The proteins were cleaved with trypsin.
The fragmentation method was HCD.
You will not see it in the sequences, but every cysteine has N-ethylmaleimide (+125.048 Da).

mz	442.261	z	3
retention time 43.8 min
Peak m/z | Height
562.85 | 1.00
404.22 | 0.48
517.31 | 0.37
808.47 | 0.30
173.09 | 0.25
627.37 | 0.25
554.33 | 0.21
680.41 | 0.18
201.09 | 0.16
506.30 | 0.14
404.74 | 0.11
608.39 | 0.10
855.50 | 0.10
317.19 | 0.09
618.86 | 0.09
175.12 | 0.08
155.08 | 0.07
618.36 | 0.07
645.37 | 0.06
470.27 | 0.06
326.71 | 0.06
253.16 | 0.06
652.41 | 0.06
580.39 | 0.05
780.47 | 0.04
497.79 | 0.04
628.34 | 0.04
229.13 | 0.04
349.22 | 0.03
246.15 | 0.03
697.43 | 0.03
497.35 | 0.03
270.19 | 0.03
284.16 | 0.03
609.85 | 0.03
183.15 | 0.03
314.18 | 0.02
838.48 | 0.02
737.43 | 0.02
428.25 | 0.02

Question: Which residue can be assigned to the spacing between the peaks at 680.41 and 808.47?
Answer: The match is glutamine (Q): gap 128.06, residue mass 128.06.

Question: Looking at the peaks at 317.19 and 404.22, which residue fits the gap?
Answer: Taking the difference yields 87.03, in agreement with serine (S), residue mass 87.03.

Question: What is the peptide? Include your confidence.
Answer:
  AELRPLQISAAR | almost certain

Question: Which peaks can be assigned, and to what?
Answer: 173.09 a2; 175.12 y1; 201.09 b2; 229.13 y2-NH3; 246.15 y2; 270.19 internal-LR; 284.16 b5²⁺; 314.18 y6-H2O²⁺; 317.19 y3; 404.22 y4; 404.74 b7²⁺; 428.25 y8²⁺; 470.27 b4; 497.79 y9-NH3²⁺; 506.30 y9²⁺; 517.31 y5; 554.33 y10-NH3²⁺; 562.85 y10²⁺; 618.36 y11-H2O²⁺; 618.86 y11-NH3²⁺; 627.37 y11²⁺; 628.34 y6-NH3; 645.37 y6; 652.41 a6; 680.41 b6; 780.47 a7; 808.47 b7; 838.48 y8-NH3; 855.50 y8

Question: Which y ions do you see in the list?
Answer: y1, y2, y3, y4, y5, y6, y8, y9, y10 and y11.

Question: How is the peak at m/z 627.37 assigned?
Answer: The peak at m/z 627.37 is y11²⁺: the last 11 residues (ELRPLQISAAR), charge 2+.

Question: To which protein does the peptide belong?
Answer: 40S ribosomal protein S7 (AAT19DRAFT_12481, A0A061AM90, Rhodotorula toruloides), residues 41 to 52; the same sequence is also encoded elsewhere (other genes: 2).